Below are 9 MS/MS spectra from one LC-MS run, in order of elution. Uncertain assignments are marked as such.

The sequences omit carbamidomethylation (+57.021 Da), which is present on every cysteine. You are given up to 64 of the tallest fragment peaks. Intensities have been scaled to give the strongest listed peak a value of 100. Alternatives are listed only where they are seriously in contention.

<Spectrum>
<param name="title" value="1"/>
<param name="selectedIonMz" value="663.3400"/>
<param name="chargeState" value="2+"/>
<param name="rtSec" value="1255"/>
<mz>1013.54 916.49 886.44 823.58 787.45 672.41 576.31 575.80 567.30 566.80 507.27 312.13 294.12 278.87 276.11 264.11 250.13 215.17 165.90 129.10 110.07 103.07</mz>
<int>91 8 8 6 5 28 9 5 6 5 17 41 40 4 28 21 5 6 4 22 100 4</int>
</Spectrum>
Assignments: 110.07 = immonium H, 1013.54 = y9, 312.13 = b3, 294.12 = b3-H2O, 672.41 = y6, 129.10 = y1-H2O, 507.27 = y9^2, 916.49 = y8, 567.30 = y10-H2O^2 M+1, 575.80 = y10^2, 566.80 = y10-H2O^2, 787.45 = y7
Likeliest peptide: SSHPEDLRAANK with an M+1 precursor, probability 90%

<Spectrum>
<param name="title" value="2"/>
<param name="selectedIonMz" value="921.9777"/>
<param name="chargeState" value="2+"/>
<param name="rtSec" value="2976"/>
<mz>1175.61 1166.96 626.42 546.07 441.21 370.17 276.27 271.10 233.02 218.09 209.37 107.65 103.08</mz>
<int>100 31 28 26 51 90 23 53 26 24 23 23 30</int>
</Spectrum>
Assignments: 1175.61 = y10, 370.17 = b3, 271.10 = b2, 441.21 = b4
Likeliest peptide: (fo)-NQVALNPQNTVFDAKR, probability 40% or something else, probability 60%

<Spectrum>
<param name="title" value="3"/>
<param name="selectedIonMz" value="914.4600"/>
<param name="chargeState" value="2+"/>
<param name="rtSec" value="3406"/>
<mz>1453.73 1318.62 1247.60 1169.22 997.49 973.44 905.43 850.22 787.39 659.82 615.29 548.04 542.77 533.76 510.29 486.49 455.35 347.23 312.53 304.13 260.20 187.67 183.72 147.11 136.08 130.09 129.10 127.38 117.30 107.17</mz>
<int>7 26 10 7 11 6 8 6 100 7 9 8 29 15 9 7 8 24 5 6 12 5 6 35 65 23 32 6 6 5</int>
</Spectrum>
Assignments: 787.39 = y13^2, 136.08 = immonium Y, 147.11 = y1, 129.10 = y1-H2O, 542.77 = b9^2, 1318.62 = b11, 347.23 = y3, 130.09 = y1-NH3, 533.76 = b9-H2O^2, 260.20 = y2, 997.49 = b8, 1247.60 = b10, 615.29 = b10-H2O^2, 510.29 = y4, 659.82 = b11^2
Likeliest peptide: (+26)-IDTRNELESYAYSLK, probability 85% or something else, probability 15%

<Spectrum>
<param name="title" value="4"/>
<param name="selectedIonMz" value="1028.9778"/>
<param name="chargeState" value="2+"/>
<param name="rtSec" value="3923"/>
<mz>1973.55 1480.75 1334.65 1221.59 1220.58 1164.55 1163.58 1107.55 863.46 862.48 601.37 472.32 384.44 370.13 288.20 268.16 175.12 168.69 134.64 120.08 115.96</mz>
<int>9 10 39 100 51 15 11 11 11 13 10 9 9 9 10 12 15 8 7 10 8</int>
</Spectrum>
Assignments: 1221.59 = y11, 1334.65 = y12, 1164.55 = y10, 175.12 = y1, 1107.55 = y9, 863.46 = y7, 120.08 = immonium F, 288.20 = y2, 601.37 = y5, 472.32 = y4
Likeliest peptide: STNGDTFLGGEDFDQ(deam)ALLR, probability 85% or STN(deam)GDTFLGGEDFDQALLR, probability 10%
The fragments leave the site open.

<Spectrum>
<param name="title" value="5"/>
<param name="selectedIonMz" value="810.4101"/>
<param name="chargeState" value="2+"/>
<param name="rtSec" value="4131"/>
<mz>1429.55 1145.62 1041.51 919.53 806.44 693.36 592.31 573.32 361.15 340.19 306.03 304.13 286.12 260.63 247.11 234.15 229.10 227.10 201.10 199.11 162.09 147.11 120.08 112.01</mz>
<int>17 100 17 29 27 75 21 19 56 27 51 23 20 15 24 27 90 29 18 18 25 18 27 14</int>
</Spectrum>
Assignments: 1145.62 = y10, 229.10 = b2-H2O, 693.36 = y6, 361.15 = b4, 227.10 = int(PE), 919.53 = y8, 340.19 = int(PEL), 234.15 = y2, 120.08 = immonium F, 806.44 = y7, 162.09 = a1, 247.11 = b2, 304.13 = b3, 592.31 = y5, 286.12 = b3-H2O, 573.32 = y10^2, 147.11 = y1, 199.11 = int(PE-CO)
Likeliest peptide: (ac)-FGGGNPELLTQMVSK, probability 90%

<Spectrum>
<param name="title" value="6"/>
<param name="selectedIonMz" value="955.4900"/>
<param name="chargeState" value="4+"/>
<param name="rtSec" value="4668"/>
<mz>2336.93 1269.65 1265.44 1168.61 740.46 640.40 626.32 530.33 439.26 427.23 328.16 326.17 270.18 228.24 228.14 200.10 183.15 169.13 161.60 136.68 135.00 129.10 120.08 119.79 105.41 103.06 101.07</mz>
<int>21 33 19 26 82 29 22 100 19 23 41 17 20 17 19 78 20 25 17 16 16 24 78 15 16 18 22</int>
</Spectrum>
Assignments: 530.33 = y5, 740.46 = y7, 200.10 = b2, 120.08 = immonium F, 328.16 = b3, 129.10 = y1-H2O, 427.23 = b4, 626.32 = b6, 101.07 = immonium Q, 439.26 = int(PVEL), 228.14 = int(QV), 326.17 = int(PVE)
Likeliest peptide: AQQVQAPVELYSDWLTVGHVDEFMSFVPIPGTKK with an M+2 precursor, probability 60% or something else, probability 40%

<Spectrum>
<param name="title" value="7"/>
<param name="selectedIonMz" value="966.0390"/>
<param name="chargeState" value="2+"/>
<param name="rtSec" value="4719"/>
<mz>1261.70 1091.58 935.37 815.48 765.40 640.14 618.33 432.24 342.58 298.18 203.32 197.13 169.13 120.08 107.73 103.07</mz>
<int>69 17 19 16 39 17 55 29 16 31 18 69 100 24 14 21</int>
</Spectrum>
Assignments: 169.13 = a2, 197.13 = b2, 1261.70 = y11, 618.33 = y5, 765.40 = y6, 298.18 = b3, 432.24 = y4, 120.08 = immonium F, 1091.58 = y9
Likeliest peptide: PVTSATLGIVQVFWGLDK, probability 90%

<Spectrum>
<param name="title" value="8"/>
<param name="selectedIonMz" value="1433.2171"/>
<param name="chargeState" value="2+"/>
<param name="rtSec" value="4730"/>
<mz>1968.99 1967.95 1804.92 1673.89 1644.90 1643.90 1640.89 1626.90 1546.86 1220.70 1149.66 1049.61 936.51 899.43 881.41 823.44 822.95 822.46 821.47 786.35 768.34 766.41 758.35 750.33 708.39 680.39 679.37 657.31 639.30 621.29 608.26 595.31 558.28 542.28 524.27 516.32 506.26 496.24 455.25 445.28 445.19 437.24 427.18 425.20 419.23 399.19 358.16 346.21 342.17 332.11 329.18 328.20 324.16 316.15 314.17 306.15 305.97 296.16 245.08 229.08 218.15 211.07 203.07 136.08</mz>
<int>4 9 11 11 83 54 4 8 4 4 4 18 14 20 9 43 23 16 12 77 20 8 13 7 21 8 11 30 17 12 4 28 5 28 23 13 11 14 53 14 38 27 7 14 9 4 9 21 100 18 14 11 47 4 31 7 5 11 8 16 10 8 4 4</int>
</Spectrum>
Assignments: 342.17 = b3, 1644.90 = y16 M+1, 786.35 = b7, 1643.90 = y16, 455.25 = b4, 324.16 = b3-H2O, 823.44 = y8, 445.19 = int(LSDE), 314.17 = a3, 657.31 = b6, 542.28 = b5, 595.31 = int(PPETAV), 437.24 = b4-H2O, 524.27 = b5-H2O, 346.21 = y3, 899.43 = b8, 768.34 = b7-H2O, 332.11 = int(SDE), 1049.61 = y10, 639.30 = b6-H2O, 822.46 = y16^2, 229.08 = b2, 445.28 = y4, 425.20 = int(PPET), 329.18 = y3-NH3, 936.51 = y9, 516.32 = y5, 758.35 = a7, 679.37 = y6, 328.20 = y3-H2O, 218.15 = y2, 358.16 = int(DEI), 245.08 = int(DE), 211.07 = b2-H2O, 766.41 = y7, 1546.86 = y15, 203.07 = int(SD), 316.15 = int(LSD), 136.08 = immonium Y, 399.19 = int(PETA)
Likeliest peptide: (ac)-EGILSDEIYCPPETAVLLGSYAVQAK, probability 90%

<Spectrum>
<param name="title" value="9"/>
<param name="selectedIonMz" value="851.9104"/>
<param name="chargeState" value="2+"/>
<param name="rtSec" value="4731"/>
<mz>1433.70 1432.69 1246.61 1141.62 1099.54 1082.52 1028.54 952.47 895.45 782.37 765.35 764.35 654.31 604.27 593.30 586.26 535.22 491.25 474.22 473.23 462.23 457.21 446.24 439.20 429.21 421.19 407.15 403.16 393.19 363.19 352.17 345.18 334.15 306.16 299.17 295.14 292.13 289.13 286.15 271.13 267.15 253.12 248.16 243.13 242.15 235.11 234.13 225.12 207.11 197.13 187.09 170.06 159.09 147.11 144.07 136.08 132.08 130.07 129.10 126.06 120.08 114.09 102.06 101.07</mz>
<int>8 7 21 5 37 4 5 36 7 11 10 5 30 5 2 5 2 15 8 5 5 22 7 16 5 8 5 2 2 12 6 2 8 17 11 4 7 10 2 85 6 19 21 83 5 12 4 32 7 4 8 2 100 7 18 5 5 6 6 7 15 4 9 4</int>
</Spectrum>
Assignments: 159.09 = immonium W, 271.13 = b2, 243.13 = a2, 1099.54 = y9, 952.47 = y8, 654.31 = y5, 457.21 = b3, 248.16 = y2, 1246.61 = y10, 253.12 = b2-H2O, 144.07 = a1, 306.16 = int(WF-CO), 439.20 = b3-H2O, 120.08 = immonium F, 491.25 = y4, 363.19 = y3, 782.37 = y6, 299.17 = int(GLQ), 765.35 = y6-NH3, 102.06 = immonium E, 1433.70 = y11 M+1, 474.22 = y4-NH3, 334.15 = int(WF), 1432.69 = y11, 895.45 = y7, 446.24 = int(FGLQ), 147.11 = y1, 292.13 = int(QY), 352.17 = int(FFG), 129.10 = y1-H2O, 267.15 = int(FF-CO), 429.21 = a3, 242.15 = int(LQ), 136.08 = immonium Y, 473.23 = y4-H2O, 586.26 = b4-H2O, 407.15 = int(YQD), 462.23 = int(GLQY), 764.35 = y6-H2O, 604.27 = b4, 295.14 = int(FF), 1082.52 = y9-NH3, 101.07 = immonium Q, 286.15 = int(VW), 345.18 = y3-H2O, 535.22 = int(QYQD)
Likeliest peptide: (ac)-EVWFFGLQYQDTK, probability 65% or something else, probability 35%

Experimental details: The sample originates from Homo sapiens. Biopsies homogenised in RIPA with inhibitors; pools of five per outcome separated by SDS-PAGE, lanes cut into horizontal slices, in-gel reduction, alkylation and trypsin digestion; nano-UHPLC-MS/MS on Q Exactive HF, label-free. Recorded for this sample: run type: fraction series; material: kidney cortex biopsy, pooled; fraction: gel slice 10. The protein sample was treated with trypsin for digestion. The peptides were measured on Q Exactive HF.